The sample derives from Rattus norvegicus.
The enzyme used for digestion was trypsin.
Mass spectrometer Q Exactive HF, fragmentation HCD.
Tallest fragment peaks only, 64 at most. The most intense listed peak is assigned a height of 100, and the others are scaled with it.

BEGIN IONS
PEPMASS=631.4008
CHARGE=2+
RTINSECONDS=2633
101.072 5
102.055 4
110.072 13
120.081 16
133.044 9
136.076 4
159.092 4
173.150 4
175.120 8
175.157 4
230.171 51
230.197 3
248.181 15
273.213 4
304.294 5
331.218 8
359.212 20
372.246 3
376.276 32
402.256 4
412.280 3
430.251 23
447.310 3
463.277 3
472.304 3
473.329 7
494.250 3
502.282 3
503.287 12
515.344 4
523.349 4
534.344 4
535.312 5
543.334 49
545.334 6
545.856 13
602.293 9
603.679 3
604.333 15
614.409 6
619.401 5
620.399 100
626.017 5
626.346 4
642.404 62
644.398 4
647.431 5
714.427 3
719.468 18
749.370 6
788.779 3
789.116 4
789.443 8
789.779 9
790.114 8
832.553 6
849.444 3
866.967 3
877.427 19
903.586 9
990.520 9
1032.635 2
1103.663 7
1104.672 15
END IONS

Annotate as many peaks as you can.
102.06 = imm E, 120.08 = imm F, 230.17 = intact tag, 331.22 = a1, 359.21 = b1, 376.28 = y1, 402.26 = a2, 430.25 = b2, 515.34 = a3, 523.35 = y2, 543.33 = b3, 614.41 = a4, 620.40 = y3, 642.40 = b4, 719.47 = y4, 832.55 = y5, 903.59 = y6

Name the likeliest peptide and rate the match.
(tmt)-EALVPFK(tmt), high, 99%

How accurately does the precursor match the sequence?
The theoretical value, m/z 631.3997, yields a relative error of +1.8 ppm.

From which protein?
Protein MON2 homolog (Mon2, D3ZCG3), residues 1694 to 1700.

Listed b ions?
b1, b2, b3 and b4.